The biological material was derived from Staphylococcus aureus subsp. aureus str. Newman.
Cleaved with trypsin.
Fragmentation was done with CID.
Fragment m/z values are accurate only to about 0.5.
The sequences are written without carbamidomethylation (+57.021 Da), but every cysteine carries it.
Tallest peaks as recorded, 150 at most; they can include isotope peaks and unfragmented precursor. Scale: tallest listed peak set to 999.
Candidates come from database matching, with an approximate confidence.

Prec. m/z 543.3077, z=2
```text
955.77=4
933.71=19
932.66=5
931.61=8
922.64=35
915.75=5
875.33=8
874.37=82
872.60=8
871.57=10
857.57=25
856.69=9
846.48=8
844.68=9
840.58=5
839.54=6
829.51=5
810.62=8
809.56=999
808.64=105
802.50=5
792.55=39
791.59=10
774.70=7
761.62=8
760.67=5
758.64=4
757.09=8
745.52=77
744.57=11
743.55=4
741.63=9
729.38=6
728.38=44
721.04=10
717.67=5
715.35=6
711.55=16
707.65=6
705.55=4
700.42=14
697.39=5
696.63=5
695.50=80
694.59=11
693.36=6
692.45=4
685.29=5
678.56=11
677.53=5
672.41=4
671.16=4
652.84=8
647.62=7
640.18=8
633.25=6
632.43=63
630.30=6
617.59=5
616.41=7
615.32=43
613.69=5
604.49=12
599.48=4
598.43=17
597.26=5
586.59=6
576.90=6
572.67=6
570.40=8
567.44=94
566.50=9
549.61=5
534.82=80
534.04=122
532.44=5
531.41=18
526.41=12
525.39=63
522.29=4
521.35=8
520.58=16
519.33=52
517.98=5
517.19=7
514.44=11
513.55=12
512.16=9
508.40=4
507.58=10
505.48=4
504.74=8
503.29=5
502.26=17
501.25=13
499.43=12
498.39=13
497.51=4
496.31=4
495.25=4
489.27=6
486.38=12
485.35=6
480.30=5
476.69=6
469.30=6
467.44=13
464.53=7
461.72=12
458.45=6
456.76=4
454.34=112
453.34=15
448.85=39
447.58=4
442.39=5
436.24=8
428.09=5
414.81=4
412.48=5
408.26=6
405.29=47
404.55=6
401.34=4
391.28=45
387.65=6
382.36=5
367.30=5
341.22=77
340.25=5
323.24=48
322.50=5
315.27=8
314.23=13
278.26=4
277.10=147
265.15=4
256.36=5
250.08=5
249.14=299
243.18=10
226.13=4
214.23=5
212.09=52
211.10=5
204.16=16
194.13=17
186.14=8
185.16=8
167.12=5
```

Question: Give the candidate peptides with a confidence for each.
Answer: YINQILEGK[Label:13C(6)15N(2)]
Estimated confidence: 99%

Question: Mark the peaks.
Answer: y2 = 212.09, a2 = 249.14, b2 = 277.10, y3-18 = 323.24, y3 = 341.22, b3 = 391.28, y7^2 = 405.29, y4 = 454.34, b4 = 519.33, parent-18^2 = 534.04, y5 = 567.44, b5-17 = 615.32, b5-17 isotope = 616.41, b5 = 632.43, b5 isotope = 633.25, y6 = 695.50, y6 isotope = 696.63, b6-17 = 728.38, b6-17 isotope = 729.38, b6 = 745.52, y7-17 = 792.55, y7 = 809.56, y7 isotope = 810.62, b7-17 = 857.57, b7 = 874.37, b7 isotope = 875.33, y8 = 922.64

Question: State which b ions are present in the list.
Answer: b2, b3, b4, b5, b6 and b7.

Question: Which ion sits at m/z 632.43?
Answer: The peak at m/z 632.43 belongs to b5, i.e. the first 5 residues (YINQI), charge 1+.